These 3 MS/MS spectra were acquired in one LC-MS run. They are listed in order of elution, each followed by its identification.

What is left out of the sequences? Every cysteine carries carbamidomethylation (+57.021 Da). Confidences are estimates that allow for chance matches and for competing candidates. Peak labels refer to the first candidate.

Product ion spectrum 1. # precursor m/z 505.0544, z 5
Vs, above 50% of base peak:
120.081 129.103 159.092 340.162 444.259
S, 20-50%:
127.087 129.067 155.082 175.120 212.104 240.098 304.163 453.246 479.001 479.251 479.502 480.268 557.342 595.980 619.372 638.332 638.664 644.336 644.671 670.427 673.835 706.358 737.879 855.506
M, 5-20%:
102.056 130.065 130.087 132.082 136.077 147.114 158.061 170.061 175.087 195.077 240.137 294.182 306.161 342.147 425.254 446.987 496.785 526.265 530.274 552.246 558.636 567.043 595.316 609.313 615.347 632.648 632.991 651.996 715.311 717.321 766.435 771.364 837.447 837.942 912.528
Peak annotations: 175.120 (y1), 304.163 (y2), 480.268 (y7^2), 609.313 (y9^2), 673.835 (y10^2), 737.879 (y11^2), 837.447 (y13^2), 558.636 (y13^3), 644.336 (y15^3), 706.358 (y16^3), 240.098 (b2-18), 102.056 (a1), 120.081 (imm(F)), 159.092 (imm(W)), 644.671 (y15^3 isotope), 837.942 (y13^2 isotope)
Suggested sequence: EQFWEQAKKEEELRKEEER [very high, 99%]
Mods: none | Monoisotopic mass: 2520.2245 Da | Precursor mass error: +4.4 ppm | Matched intensity: 32% | Protein: Drebrin (DBN1, Q16643) | Precursor neutral mass: 2520.236 Da

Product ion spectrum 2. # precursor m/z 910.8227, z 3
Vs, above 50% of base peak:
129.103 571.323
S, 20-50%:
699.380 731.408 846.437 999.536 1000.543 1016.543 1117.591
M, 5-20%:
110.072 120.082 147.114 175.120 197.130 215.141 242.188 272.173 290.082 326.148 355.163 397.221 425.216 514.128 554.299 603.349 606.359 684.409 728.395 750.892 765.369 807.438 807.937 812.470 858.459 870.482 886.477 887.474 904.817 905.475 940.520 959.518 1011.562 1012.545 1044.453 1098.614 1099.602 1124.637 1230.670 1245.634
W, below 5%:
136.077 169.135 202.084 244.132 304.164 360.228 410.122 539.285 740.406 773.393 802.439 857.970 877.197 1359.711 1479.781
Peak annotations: 175.120 (y1), 304.164 (y2), 603.349 (y5), 731.408 (y6), 846.437 (y7), 959.518 (y8), 1016.543 (y9), 1117.591 (y10), 1230.670 (y11), 1359.711 (y12), 242.188 (b2), 728.395 (b6), 1098.614 (b9), 606.359 (b10^2), 750.892 (b12^2), 807.438 (b13^2), 857.970 (b14^2), 886.477 (b15^2), 1000.543 (b17^2), 1099.602 (y10-18), 904.817 (precursor-18^3), 807.937 (b13^2 isotope)
Suggested sequence: IKDKNELKEICELTGIDQSVLER [very high, 99%]
Mods: only the fixed ones | Monoisotopic mass: 2729.4269 Da | Precursor mass error: +7.1 ppm | Matched intensity: 38% | Protein: Unconventional myosin-Ib (MYO1B, O43795) | Precursor neutral mass: 2729.446 Da

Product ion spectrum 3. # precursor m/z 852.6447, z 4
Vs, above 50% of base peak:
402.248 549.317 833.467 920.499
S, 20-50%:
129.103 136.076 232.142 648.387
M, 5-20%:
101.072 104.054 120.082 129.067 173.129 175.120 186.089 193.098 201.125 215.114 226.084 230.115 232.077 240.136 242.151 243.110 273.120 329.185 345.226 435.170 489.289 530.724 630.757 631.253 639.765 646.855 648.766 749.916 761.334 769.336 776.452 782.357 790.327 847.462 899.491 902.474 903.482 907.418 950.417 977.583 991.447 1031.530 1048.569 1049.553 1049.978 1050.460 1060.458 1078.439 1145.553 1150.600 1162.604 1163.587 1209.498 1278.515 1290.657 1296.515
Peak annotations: 175.120 (y1), 232.142 (y2), 345.226 (y3), 402.248 (y4), 549.317 (y5), 648.387 (y6), 776.452 (y7), 833.467 (y8), 920.499 (y9), 1162.604 (y11), 1290.657 (y13), 1209.498 (b11), 1296.515 (b12), 648.766 (b12^2), 769.336 (b14^2), 215.114 (y2-17), 1031.530 (y10-17), 530.724 (b10-18^2), 1278.515 (b12-18), 639.765 (b12-18^2), 1050.460 (b19-18^2), 129.067 (int(GA)), 173.129 (int(SL-28)), 186.089 (int(QG)), 201.125 (int(SL)), 230.115 (int(TQ)), 242.151 (int(LQ)), 243.110 (int(NQ)), 273.120 (int(QSG)), 329.185 (int(SLQ)), 101.072 (imm(Q)), 104.054 (imm(M)), 120.082 (imm(F)), 136.076 (imm(Y))
Suggested sequence: LGTDKCDNSSMSLQMGYTQGANQSGQVFGLGR [very high, 99%]
Mods: only the fixed ones | Monoisotopic mass: 3406.5340 Da | Precursor mass error: +4.6 ppm | Matched intensity: 71% | Protein: Calponin-2 (CNN2, Q99439) | Precursor neutral mass: 3406.550 Da

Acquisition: Species of origin: Homo sapiens. For digestion, trypsin was used. Peptides were fragmented with HCD.